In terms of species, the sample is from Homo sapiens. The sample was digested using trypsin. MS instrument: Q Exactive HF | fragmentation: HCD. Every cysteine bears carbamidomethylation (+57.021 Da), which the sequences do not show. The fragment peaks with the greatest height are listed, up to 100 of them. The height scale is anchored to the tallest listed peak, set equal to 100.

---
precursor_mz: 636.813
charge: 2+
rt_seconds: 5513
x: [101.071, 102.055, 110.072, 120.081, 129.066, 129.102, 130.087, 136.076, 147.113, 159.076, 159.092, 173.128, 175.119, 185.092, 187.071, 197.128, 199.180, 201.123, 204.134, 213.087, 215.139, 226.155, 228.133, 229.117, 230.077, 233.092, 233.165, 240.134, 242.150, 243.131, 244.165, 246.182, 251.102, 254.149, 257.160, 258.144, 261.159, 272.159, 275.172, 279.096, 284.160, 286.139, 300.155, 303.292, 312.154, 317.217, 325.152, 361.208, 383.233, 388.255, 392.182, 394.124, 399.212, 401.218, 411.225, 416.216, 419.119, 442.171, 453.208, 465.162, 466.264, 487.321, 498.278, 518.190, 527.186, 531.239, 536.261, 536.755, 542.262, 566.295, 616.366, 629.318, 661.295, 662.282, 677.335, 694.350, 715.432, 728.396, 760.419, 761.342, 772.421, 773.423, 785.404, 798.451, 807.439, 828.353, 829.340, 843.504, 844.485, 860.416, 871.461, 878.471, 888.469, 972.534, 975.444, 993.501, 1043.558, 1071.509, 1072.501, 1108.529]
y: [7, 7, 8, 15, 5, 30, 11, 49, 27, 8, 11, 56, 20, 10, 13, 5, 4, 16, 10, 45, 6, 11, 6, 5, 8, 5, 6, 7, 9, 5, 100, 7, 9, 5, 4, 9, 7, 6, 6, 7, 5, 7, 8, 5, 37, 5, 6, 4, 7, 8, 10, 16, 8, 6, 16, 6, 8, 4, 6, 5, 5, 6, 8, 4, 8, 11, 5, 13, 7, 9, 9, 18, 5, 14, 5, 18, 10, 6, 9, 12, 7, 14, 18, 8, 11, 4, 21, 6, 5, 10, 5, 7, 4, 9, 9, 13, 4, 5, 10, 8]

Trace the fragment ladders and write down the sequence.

Precursor record: m/z 636.813 | charge 2+ | neutral mass 1271.611 Da.

y-ion series, C-terminus onward, starting at 19.018 (water plus a proton):
y1 147.113: +128.095 = K
y2 244.165: +97.052 = P
y4 416.216: +172.051 = a gap that fits D + G (order open)
y5 531.239: +115.023 = a mass that would fit D
y6 662.282: +131.043 = M
y7 761.342: +99.060 = V
y8 860.416: +99.074 = V
y9 975.444: +115.028 = D
y10 1072.501: +97.057 = P
MH+ - last y ion: 200.12 = a gap that fits L/I + S, or T + V (order open)

Partial sequence: (200.12 Da)PDVVM(115.023 Da)(172.051 Da)PK.

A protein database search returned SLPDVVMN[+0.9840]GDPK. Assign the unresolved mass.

200.12: SL, 200.116 by calculation
115.023: N[+0.9840], 115.027 by calculation
172.051: GD, 172.048 by calculation
Total: 1271.607 Da calculated, 1271.611 Da from the precursor.

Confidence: firm
Assignments:
mz,ion
129.10,y1-H2O
130.09,y1-NH3
147.11,y1
173.13,a2
201.12,b2
226.16,y2-H2O
244.17,y2
312.15,PDV internal
411.23,PDVV internal
416.22,y4
531.24,y5
536.76,y10^2
542.26,PDVVM internal
662.28,y6
761.34,y7
860.42,y8
975.44,y9
1072.50,y10